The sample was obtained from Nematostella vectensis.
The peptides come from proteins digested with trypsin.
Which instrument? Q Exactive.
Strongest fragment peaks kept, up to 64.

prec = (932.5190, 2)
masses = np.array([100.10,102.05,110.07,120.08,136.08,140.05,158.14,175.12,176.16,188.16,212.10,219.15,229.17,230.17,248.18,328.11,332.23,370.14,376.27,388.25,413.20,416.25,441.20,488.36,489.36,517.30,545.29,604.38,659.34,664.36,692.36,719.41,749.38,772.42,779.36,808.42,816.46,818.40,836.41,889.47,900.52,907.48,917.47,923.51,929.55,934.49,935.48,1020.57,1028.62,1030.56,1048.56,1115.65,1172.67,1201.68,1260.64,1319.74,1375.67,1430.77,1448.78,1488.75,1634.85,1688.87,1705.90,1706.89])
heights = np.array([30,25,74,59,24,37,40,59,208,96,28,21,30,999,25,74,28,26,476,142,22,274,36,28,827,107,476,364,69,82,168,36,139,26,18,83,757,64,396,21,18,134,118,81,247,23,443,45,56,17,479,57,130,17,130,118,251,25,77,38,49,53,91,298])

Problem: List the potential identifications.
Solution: [+229.1629]-WEFGSVLPDDIK[+229.1629]
ID confidence: 99%

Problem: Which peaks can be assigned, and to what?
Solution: 230.17 [whole tag], 489.36 [y(2)], 816.46 [y(5)], 1048.56 [b(7)], 545.29 [b(2)], 376.27 [y(1)], 935.48 [b(6)], 836.41 [b(5)], 604.38 [y(3)], 416.25 [b(1)], 1375.67 [b(10)], 929.55 [y(6)], 692.36 [b(3)], 388.25 [a(1)], 749.38 [b(4)], 907.48 [a(6)], 1172.67 [y(9)], 1260.64 [b(9)], 917.47 [b(6)-H2O], 1319.74 [y(10)], 517.30 [a(2)], 808.42 [a(5)], 664.36 [a(3)], 923.51 [precursor-H2O++], 1448.78 [y(11)], 328.11 [int. PDD], 818.40 [b(5)-H2O], 120.08 [imm(F)], 1115.65 [y(8)], 1028.62 [y(7)], 1020.57 [a(7)], 1488.75 [b(11)], 441.20 [int. LPDD], 719.41 [y(4)], 102.05 [imm(E)], 1430.77 [y(11)-H2O], 1030.56 [b(7)-H2O]

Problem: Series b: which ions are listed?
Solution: b1, b2, b3, b4, b5, b6, b7, b9, b10 and b11.